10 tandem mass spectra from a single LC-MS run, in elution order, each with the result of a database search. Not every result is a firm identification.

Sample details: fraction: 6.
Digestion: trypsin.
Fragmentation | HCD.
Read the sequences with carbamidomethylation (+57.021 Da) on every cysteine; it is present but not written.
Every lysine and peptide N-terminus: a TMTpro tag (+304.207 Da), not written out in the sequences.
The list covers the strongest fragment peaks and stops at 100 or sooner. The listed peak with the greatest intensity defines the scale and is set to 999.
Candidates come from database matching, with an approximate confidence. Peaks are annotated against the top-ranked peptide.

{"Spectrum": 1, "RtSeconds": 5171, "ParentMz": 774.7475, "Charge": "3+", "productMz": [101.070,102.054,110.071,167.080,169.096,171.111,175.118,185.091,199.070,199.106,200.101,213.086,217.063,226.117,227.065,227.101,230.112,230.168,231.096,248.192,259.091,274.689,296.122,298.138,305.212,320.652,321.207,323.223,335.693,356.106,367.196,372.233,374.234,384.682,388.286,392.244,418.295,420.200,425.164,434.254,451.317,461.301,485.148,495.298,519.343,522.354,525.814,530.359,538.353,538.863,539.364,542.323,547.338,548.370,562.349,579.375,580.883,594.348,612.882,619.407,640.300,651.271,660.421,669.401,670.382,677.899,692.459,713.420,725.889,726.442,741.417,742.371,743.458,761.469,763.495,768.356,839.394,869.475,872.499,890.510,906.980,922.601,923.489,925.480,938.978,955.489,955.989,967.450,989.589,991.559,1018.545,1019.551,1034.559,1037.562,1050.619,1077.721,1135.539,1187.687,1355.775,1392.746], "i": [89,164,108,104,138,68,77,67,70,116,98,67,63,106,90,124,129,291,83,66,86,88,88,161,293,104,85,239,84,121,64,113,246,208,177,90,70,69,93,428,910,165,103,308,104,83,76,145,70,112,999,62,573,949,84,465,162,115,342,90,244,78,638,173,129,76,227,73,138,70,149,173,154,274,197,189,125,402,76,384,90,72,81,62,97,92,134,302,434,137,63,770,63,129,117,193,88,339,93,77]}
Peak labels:
451.317,y1
579.375,y2
692.459,y3
763.495,y4
989.589,y6
495.298,y6(2+)
1187.687,y8
594.348,y8(2+)
1355.775,y10
640.300,b3
768.356,b4
839.394,b5
967.450,b6
1135.539,b8
562.349,y2-NH3
542.323,b3-H3PO4
670.382,b4-H3PO4
741.417,b5-H3PO4
869.475,b6-H3PO4
1037.562,b8-H3PO4
298.138,internal PEA
367.196,internal PAPT
101.070,imm Q
102.054,imm E
305.212,intact tag
Matches:
* S[+79.9663]PAQAQPAPTPEALQK [0.90]
Modifications: phosphorylation on S1
Formula: C87[13C]14H167N22[15N]4O33P
Calculated mass: 2321.2278 Da
Share of listed intensity explained: 31%
Neutral mass: 2321.221 Da

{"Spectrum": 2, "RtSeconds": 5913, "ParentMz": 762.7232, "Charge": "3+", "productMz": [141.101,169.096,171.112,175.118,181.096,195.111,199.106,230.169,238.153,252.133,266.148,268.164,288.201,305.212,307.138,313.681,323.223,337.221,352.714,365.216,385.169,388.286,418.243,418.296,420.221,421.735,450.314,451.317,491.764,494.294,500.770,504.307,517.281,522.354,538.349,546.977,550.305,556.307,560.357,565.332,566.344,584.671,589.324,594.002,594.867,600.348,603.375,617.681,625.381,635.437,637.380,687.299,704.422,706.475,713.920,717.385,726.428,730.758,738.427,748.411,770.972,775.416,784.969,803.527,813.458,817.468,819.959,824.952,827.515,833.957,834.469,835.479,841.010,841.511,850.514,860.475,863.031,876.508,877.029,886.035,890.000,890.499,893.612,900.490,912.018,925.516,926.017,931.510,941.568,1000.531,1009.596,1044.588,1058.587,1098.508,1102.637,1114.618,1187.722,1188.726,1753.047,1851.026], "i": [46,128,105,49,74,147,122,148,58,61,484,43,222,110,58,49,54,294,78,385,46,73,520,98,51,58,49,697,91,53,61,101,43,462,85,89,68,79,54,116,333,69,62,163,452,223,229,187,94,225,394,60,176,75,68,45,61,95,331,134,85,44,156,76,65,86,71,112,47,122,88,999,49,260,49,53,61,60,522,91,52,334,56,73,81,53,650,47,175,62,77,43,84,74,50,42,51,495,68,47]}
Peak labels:
451.317,y1
522.354,y2
635.437,y3
706.475,y4
803.527,y5
504.307,b3
603.375,b4
704.422,b5
860.475,b7-H3PO4
931.510,b8-H3PO4
1098.508,b9-H2O
305.212,intact tag
Matches:
* AGAVTS[+79.9663]SASLSS[+79.9663]PALAK [0.25]
* AGAVTS[+79.9663]SAS[+79.9663]LSSPALAK [0.20]
* AGAVTSS[+79.9663]ASLSS[+79.9663]PALAK [0.15]
* AGAVTSS[+79.9663]AS[+79.9663]LSSPALAK [0.10]
These differ only in where the modification sits.
Neutral mass: 2285.148 Da

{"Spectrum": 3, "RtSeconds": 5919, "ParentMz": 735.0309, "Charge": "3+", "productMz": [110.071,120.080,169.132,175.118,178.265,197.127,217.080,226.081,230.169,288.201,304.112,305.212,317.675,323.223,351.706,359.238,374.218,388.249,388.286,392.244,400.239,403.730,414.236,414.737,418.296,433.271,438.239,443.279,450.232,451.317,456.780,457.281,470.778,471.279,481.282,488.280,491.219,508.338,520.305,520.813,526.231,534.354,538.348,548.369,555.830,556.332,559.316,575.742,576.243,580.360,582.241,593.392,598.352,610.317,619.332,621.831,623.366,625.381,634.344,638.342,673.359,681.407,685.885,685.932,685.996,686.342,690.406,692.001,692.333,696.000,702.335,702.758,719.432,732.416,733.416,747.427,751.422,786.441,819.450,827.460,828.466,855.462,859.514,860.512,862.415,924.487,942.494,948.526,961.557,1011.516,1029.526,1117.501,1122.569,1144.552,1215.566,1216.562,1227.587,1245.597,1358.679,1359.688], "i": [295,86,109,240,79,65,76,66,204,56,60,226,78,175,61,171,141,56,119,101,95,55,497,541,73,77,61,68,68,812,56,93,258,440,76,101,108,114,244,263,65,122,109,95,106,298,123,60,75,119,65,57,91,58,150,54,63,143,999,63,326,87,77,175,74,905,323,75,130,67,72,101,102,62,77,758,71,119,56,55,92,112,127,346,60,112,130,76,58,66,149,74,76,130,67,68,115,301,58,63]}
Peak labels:
175.118,y1
288.201,y2
359.238,y3
488.280,y4
559.316,y5
673.359,y6
786.441,y7
392.244,b1
520.305,b2
634.344,b3
747.427,b4
860.512,b5
961.557,b6
855.462,y8-H3PO4
942.494,y9-H3PO4
1029.526,y10-H3PO4
1144.552,y11-H3PO4
1245.597,y12-H3PO4
1358.679,y13-H3PO4
719.432,a4
304.112,internal TDS
305.212,intact tag
1359.688,y13-H3PO4 iso1
Matches:
* SQNIITDSSS[+79.9663]LNAEAIR [0.85]
* SQNIITDSS[+79.9663]SLNAEAIR [0.10]
These differ only in where the modification sits.
Modifications: phosphorylation on S10
Formula: C82[13C]7H153N24[15N]2O36P
Calculated mass: 2202.0854 Da
Share of listed intensity explained: 32%
Neutral mass: 2202.071 Da

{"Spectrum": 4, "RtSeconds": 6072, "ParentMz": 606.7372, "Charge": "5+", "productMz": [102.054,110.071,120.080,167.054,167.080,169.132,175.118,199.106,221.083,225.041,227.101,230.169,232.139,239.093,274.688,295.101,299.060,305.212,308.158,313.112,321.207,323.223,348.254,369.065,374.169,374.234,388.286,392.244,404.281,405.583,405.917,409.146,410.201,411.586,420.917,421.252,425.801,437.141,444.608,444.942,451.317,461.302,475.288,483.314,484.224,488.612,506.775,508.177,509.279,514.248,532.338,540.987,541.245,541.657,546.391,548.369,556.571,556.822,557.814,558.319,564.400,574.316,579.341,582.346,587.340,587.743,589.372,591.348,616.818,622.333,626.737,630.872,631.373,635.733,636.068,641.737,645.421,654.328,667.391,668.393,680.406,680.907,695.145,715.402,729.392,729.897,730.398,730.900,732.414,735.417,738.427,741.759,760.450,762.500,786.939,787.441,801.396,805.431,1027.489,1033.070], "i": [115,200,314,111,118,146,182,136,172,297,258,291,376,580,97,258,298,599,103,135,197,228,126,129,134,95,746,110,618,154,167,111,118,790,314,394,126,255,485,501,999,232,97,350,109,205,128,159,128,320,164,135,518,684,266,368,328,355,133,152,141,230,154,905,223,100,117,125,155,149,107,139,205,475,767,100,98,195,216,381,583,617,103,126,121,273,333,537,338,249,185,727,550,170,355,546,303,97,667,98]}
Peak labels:
175.118,y1
232.139,y2
484.224,y4
541.245,y5
654.328,y6
801.396,y7
1027.489,y9
514.248,y9(2+)
730.398,y10(2+)
786.939,y11(2+)
425.801,b2(2+)
483.314,b3(2+)
729.392,b7(2+)
668.393,b9(3+)
582.346,b5-H3PO4(2+)
622.333,b5-H2O(2+)
630.872,b6-H3PO4(2+)
680.406,b7-H3PO4(2+)
374.169,internal PEF
102.054,imm E
110.071,imm H
120.080,imm F
305.212,intact tag
631.373,b6-H3PO4(2+) iso1
680.907,b7-H3PO4(2+) iso1
730.900,y10(2+) iso1
787.441,y11(2+) iso1
Matches:
* KLDES[+79.9663]PVLKPEFIGHDGR [0.90]
Modifications: phosphorylation on S5
Formula: C115[13C]21H221N28[15N]6O40P
Calculated mass: 3028.6569 Da
Share of listed intensity explained: 33%
Neutral mass: 3028.650 Da

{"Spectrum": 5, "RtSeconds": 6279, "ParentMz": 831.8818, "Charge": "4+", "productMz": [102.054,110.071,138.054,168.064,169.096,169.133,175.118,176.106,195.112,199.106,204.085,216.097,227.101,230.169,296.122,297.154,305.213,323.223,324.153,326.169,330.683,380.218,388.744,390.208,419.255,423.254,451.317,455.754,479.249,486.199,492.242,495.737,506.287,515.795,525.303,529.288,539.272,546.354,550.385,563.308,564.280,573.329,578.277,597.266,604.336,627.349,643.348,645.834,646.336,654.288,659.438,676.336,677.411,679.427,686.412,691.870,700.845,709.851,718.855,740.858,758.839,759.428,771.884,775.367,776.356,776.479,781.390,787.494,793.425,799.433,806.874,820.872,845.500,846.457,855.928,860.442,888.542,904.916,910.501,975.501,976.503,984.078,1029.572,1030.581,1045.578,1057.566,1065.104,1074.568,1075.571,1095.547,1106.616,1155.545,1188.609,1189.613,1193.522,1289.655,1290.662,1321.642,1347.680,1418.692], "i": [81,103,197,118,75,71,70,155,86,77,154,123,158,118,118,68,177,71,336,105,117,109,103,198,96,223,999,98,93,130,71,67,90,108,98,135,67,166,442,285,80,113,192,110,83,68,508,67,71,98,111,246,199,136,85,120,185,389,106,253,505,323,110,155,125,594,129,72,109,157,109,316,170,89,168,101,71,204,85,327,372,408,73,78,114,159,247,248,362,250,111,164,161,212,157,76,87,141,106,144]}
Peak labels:
175.118,y1
390.208,y3
643.348,y6
1193.522,y11
597.266,y11(2+)
758.839,y14(2+)
1155.545,b7
578.277,b7(2+)
676.336,b9(2+)
740.858,b10(2+)
820.872,b11(2+)
904.916,b13(2+)
1095.547,y11-H3PO4
1321.642,y13-H3PO4
1418.692,y14-H3PO4
709.851,y14-H3PO4(2+)
573.329,b3-H3PO4
686.412,b4-H3PO4
910.501,b6-H3PO4
455.754,b6-H3PO4(2+)
495.737,b6-H2O(2+)
1057.566,b7-H3PO4
529.288,b7-H3PO4(2+)
627.349,b9-H3PO4(2+)
691.870,b10-H3PO4(2+)
771.884,b11-H3PO4(2+)
855.928,b13-H3PO4(2+)
297.154,internal PAQ
324.153,internal PPE
326.169,internal PVE
486.199,internal PVEC
492.242,internal PAPPE
654.288,internal PVECPA
102.054,imm E
110.071,imm H
305.213,intact tag
Matches:
* ANT[+79.9663]LSHFPVECPAPPEPAQSS[+79.9663]PGVSQR [0.40]
* ANTLS[+79.9663]HFPVECPAPPEPAQSS[+79.9663]PGVSQR [0.30]
* ANT[+79.9663]LSHFPVECPAPPEPAQS[+79.9663]SPGVSQR [0.15]
* ANTLS[+79.9663]HFPVECPAPPEPAQS[+79.9663]SPGVSQR [0.10]
These differ only in where the modification sits.
Neutral mass: 3323.498 Da

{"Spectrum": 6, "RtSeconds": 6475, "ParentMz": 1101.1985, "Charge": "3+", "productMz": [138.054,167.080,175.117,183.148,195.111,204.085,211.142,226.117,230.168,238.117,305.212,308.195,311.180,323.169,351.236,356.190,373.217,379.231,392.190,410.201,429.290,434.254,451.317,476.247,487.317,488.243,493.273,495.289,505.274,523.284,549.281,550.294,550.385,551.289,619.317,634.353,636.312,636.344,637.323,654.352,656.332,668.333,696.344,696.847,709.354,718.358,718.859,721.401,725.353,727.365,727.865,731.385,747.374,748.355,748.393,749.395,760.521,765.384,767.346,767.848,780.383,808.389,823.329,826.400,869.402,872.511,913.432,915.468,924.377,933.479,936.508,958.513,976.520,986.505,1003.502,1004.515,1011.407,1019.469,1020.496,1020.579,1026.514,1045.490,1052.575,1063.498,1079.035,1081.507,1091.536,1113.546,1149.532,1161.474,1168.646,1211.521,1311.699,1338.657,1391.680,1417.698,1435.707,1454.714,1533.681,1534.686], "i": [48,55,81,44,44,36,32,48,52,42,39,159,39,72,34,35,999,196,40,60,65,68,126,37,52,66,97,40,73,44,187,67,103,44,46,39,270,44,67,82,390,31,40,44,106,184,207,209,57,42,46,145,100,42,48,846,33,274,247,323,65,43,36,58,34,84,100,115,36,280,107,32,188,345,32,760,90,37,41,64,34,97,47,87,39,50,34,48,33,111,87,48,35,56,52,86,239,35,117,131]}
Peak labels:
175.117,y1
373.217,y3
488.243,y4
656.332,y6
823.329,y7
924.377,y8
1011.407,y9
1211.521,y11
1533.681,y14
767.346,y14(2+)
1149.532,y22(2+)
434.254,b1
549.281,b2
636.312,b3
749.395,b4
933.479,b6
1004.515,b7
1311.699,b10
356.190,y3-NH3
725.353,y7-H3PO4
826.400,y8-H3PO4
913.432,y9-H3PO4
1026.514,y10-H3PO4
1113.546,y11-H3PO4
1338.657,y13-H3PO4
1435.707,y14-H3PO4
718.358,y14-H3PO4(2+)
1003.502,y20-H3PO4(2+)
731.385,b4-H2O
915.468,b6-H2O
986.505,b7-H2O
721.401,a4
976.520,a7
183.148,internal LP-CO
195.111,internal PP
211.142,internal LP
226.117,internal QP
308.195,internal PPL
323.169,internal QPP
379.231,internal APPL
410.201,internal SQPP
493.273,internal PPLAN
523.284,internal PPQSL
550.294,internal PPLANG
305.212,intact tag
718.859,y14-H3PO4(2+) iso1
767.848,y14(2+) iso1
1534.686,y14 iso1
Matches:
* EDSLPSAPPLANGSQPPQSLSTS[+79.9663]PADPTR [0.99]
Modifications: phosphorylation on S23
Formula: C131[13C]7H223N36[15N]2O53P
Calculated mass: 3300.5836 Da
Share of listed intensity explained: 71%
Neutral mass: 3300.574 Da

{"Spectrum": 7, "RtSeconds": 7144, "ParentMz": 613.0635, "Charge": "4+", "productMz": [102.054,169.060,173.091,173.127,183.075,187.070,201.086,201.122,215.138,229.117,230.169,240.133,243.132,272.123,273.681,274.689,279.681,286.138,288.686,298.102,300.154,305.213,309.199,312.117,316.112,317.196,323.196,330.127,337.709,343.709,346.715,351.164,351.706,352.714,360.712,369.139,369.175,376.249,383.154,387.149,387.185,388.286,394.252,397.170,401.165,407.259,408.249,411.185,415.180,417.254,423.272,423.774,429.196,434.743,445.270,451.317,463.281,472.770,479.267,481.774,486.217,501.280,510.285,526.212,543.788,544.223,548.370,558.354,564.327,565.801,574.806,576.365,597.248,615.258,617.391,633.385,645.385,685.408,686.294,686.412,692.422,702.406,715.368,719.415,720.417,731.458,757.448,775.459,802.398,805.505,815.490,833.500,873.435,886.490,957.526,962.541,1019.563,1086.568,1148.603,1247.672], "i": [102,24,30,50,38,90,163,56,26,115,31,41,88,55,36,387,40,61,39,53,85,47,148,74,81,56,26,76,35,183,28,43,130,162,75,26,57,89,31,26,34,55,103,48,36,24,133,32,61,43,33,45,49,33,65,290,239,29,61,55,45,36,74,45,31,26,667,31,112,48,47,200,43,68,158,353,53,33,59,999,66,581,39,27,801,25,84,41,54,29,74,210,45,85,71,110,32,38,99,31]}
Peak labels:
451.317,y1
548.370,y2
274.689,y2(2+)
715.368,y3
802.398,y4
873.435,y5
376.249,b1
463.281,b2
576.365,b3
633.385,b4
720.417,b5
833.500,b6
962.541,b7
1019.563,b8
1148.603,b9
1247.672,b10
617.391,y3-H3PO4
309.199,y3-H3PO4(2+)
352.714,y4-H3PO4(2+)
775.459,y5-H3PO4
445.270,b2-H2O
558.354,b3-H2O
702.406,b5-H2O
815.490,b6-H2O
692.422,a5
805.505,a6
169.060,internal EG-H2O
173.091,internal EA-CO
173.127,internal SL-CO
183.075,internal EA-H2O
187.070,internal EG
201.086,internal EA
201.122,internal SL
215.138,internal LE-CO
229.117,internal EV
243.132,internal LE
272.123,internal AEA
286.138,internal GEV
298.102,internal EGE-H2O
300.154,internal LEG
312.117,internal EAE-H2O
316.112,internal EGE
330.127,internal EAE
387.185,internal GSLE
401.165,internal EAEA
415.180,internal EGEV
429.196,internal LEGE
102.054,imm E
305.213,intact tag
Matches:
* ASLGSLEGEVEAEASS[+79.9663]PK [0.99]
Modifications: phosphorylation on S16
Formula: C89[13C]14H172N21[15N]4O40P
Calculated mass: 2448.2282 Da
Share of listed intensity explained: 64%
Neutral mass: 2448.225 Da

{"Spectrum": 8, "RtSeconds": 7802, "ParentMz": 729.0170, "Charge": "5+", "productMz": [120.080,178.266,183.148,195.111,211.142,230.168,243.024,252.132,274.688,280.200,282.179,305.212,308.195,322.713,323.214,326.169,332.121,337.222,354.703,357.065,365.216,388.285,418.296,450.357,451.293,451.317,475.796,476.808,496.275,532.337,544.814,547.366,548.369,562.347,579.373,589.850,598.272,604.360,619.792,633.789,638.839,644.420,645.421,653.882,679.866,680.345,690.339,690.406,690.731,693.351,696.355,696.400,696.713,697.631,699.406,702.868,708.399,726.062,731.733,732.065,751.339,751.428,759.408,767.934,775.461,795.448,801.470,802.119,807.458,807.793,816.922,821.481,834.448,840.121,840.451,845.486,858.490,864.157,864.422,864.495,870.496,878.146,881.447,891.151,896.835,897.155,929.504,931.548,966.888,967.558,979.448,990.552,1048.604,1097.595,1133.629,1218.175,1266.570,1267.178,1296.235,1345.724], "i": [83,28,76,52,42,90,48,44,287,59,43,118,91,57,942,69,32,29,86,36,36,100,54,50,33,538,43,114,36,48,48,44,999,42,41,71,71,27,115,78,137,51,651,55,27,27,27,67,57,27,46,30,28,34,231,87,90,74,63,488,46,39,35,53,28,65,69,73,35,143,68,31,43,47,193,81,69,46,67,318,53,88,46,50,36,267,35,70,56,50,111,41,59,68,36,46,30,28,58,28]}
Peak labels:
451.317,y1
548.369,y2
274.688,y2(2+)
645.421,y3
323.214,y3(2+)
476.808,y6(2+)
638.839,b6(2+)
702.868,b7(2+)
759.408,b8(2+)
816.922,b9(2+)
881.447,b10(2+)
1097.595,b11(2+)
732.065,b11(3+)
840.451,b14(3+)
878.146,b15(3+)
897.155,b16(3+)
929.504,b17(3+)
475.796,b4-H3PO4(2+)
532.337,b5-H3PO4(2+)
589.850,b6-H3PO4(2+)
653.882,b7-H3PO4(2+)
767.934,b9-H3PO4(2+)
1048.604,b11-H3PO4(2+)
1296.235,b16-H3PO4(2+)
183.148,internal PL-CO
195.111,internal PP
211.142,internal PL
252.132,internal GPP
308.195,internal PPL
326.169,internal PLD
365.216,internal LGPP
496.275,internal PLDLG
562.347,internal EK
305.212,intact tag
Matches:
* SKGS[+79.9663]LDQLDEKPLDLGPPLPPK [0.70]
* S[+79.9663]KGSLDQLDEKPLDLGPPLPPK [0.30]
These differ only in where the modification sits.
Neutral mass: 3640.049 Da

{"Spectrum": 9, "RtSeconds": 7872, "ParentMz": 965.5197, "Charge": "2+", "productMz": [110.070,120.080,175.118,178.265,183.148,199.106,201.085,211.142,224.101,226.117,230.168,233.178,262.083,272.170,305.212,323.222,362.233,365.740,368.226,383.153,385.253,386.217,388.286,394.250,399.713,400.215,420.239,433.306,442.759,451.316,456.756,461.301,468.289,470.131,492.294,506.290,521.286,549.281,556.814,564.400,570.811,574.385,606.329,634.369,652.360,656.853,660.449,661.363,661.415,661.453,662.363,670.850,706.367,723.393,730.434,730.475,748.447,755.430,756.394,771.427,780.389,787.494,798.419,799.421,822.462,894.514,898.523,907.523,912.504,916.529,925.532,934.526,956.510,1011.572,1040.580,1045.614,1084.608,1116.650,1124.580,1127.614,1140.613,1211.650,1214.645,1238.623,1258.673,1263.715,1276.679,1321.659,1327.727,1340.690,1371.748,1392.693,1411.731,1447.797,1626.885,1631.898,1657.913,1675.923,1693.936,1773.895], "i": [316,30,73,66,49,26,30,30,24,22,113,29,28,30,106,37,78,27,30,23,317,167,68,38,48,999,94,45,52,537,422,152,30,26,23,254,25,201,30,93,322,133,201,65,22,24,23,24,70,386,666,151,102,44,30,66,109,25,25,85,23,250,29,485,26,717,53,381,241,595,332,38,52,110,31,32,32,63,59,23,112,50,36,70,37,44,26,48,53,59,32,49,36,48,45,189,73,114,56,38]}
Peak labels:
175.118,y1
385.253,y3
362.233,b1
461.301,b2
574.385,b3
661.415,b4
748.447,b5
1045.614,b8
1116.650,b9
1263.715,b10
368.226,y3-NH3
468.289,y4-H3PO4
1084.608,y10-H3PO4
1258.673,y12-H3PO4
1371.748,y13-H3PO4
730.434,b5-H2O
1447.797,b12-H3PO4
433.306,a2
916.529,p-H3PO4(2+)
956.510,p-H2O(2+)
120.080,imm F
305.212,intact tag
Matches:
* GVLSSPSLAFTT[+79.9663]PIR [0.90]
* GVLSSPSLAFT[+79.9663]TPIR [0.05]
These differ only in where the modification sits.
Modifications: phosphorylation on T12
Formula: C78[13C]7H142N19[15N]2O27P
Calculated mass: 1929.0297 Da
Share of listed intensity explained: 18%
Neutral mass: 1929.025 Da

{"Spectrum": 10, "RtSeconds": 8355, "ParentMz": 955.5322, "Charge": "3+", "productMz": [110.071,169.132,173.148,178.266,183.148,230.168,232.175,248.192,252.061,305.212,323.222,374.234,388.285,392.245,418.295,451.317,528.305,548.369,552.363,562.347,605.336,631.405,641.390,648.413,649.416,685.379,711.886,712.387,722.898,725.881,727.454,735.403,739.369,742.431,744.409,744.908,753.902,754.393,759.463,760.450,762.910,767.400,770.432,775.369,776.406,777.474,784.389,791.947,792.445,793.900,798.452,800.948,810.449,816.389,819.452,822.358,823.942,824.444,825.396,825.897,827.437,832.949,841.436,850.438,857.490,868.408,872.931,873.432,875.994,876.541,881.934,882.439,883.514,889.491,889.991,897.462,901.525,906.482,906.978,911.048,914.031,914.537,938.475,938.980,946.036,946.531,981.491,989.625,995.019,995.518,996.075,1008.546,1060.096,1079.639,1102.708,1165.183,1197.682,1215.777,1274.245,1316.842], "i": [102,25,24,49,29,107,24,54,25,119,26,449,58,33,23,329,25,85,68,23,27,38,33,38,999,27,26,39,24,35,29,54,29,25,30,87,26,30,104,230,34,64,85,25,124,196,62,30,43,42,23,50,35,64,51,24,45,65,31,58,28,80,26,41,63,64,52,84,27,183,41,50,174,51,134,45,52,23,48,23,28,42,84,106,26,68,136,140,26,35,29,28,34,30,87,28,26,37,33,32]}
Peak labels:
451.317,y1
552.363,y2
649.416,y3
777.474,y4
876.541,y5
989.625,y6
1102.708,y7
1316.842,y9
727.454,y10(2+)
739.369,b4
868.408,b5
981.491,b6
825.396,b12(2+)
881.934,b13(2+)
938.475,b14(2+)
995.019,b15(2+)
631.405,y3-H2O
759.463,y4-H2O
760.450,y4-NH3
528.305,b3-H3PO4
641.390,b4-H3PO4
770.432,b5-H3PO4
883.514,b6-H3PO4
1079.639,b8-H3PO4
725.881,b11-H3PO4(2+)
776.406,b12-H3PO4(2+)
816.389,b12-H2O(2+)
832.949,b13-H3PO4(2+)
872.931,b13-H2O(2+)
889.491,b14-H3PO4(2+)
946.036,b15-H3PO4(2+)
110.071,imm H
305.212,intact tag
825.897,b12(2+) iso1
873.432,b13-H2O(2+) iso1
882.439,b13(2+) iso1
938.980,b14(2+) iso1
995.518,b15(2+) iso1
Matches:
* S[+79.9663]PGLELPVM[+15.9949]SHTILLVQPTK [0.95]
Modifications: phosphorylation on S1 and oxidation on M9
Formula: C114[13C]14H217N26[15N]4O38PS
Calculated mass: 2863.5779 Da
Share of listed intensity explained: 59%
Neutral mass: 2863.575 Da